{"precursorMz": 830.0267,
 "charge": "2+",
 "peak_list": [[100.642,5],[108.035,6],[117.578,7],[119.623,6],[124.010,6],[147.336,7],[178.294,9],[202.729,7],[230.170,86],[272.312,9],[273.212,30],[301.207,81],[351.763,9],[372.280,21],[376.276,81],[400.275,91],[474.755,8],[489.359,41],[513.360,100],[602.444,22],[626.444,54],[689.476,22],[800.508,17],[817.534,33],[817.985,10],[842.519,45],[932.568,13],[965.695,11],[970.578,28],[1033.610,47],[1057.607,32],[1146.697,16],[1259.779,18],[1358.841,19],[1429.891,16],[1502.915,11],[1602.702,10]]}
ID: (+229.16)-AVLITDQSILK(+229.16) - secure, 99%
Precursor error: +0.3 ppm; Intensity explained: 87%; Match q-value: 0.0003; Taxon: Canis lupus
Assigned peaks: [(376.276, "y1 +K(+229.16)"), (489.359, "y2 +L"), (602.444, "y3 +I"), (689.476, "y4 +S"), (817.534, "y5 +Q"), (932.568, "y6 +D"), (1033.610, "y7 +T"), (1146.697, "y8 +I"), (1259.779, "y9 +L"), (1358.841, "y10 +V"), (301.207, "b1 +(+229.16)-A"), (400.275, "b2 +V"), (513.360, "b3 +L"), (626.444, "b4 +I"), (842.519, "b6 +TD"), (970.578, "b7 +Q"), (1057.607, "b8 +S"), (800.508, "y5-17"), (273.212, "a1"), (372.280, "a2"), (230.170, "intact tag")]

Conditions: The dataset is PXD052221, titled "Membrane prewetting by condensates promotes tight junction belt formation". organism=Canis lupus familiaris. Proteolytic enzyme: trypsin. Recorded on Orbitrap Fusion Lumos.